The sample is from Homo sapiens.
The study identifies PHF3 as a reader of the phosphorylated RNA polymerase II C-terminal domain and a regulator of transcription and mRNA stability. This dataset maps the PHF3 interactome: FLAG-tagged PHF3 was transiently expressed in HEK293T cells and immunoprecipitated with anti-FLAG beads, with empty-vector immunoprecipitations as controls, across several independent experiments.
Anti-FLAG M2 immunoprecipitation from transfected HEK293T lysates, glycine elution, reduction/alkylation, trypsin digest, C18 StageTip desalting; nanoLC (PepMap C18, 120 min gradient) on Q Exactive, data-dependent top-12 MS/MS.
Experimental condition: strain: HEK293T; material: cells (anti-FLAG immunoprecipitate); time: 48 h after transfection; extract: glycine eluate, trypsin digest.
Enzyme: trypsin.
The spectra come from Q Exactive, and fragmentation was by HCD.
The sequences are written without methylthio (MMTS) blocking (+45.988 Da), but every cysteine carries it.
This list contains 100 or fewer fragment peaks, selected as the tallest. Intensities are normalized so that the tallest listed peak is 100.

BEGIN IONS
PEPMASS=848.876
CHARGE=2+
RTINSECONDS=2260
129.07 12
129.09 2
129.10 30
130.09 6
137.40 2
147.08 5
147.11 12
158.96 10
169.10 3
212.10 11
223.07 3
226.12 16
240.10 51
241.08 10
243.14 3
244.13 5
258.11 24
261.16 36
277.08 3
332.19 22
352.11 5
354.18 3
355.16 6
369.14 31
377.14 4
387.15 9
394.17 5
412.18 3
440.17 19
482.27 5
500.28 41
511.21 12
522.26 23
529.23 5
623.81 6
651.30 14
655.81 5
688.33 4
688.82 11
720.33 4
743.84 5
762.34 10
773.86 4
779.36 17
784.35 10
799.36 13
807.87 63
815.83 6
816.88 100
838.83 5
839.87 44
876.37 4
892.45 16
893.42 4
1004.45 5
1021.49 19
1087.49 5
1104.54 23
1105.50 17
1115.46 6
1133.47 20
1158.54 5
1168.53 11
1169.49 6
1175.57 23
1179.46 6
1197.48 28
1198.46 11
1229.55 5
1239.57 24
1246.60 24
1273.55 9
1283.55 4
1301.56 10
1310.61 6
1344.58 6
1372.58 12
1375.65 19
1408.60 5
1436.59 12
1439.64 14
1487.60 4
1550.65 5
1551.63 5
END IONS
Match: EQEAAM[+15.9949]EIQEPAANK and a sodium ion in place of a proton (+21.982 Da), position not fixed by the fragments, probability 0.90
From protein: PHD finger protein 3 (PHF3, Q92576) | Position in protein: 1069-1083 | Species: Homo sapiens | Measured neutral mass: 1695.737 Da
Fragment matches:
129.10	y1-H2O
130.09	y1-NH3
147.11	y1
169.10	int PA
240.10	b2-H2O
241.08	b2-NH3
243.14	y2-H2O
244.13	y2-NH3
258.11	b2
261.16	y2
277.08	int M[+15.9949]E
332.19	y3
354.18	int PAAN
369.14	b3-H2O
377.14	int QE[+21.9819]P
387.15	b3
440.17	b4-H2O
500.28	y5
511.21	b5-H2O
529.23	b5
623.81	y12-CH4SO²⁺
651.30	y6
655.81	y12²⁺
688.33	y13-CH4SO²⁺
720.33	y13²⁺
762.34	y7-NH3
779.36	y7
784.35	y14²⁺
816.88	prec-CH4SO²⁺
839.87	prec-H2O²⁺
892.45	y8
1004.45	y9-NH3
1021.49	y9
1133.47	b10-CH4SO
1168.53	y10
1175.57	y11-CH4SO
1179.46	b10-H2O
1197.48	b10
1239.57	y11
1246.60	y12-CH4SO
1301.56	b12-CH4SO
1310.61	y12
1375.65	y13-CH4SO
1408.60	a13
1436.59	b13
1439.64	y13
1550.65	b14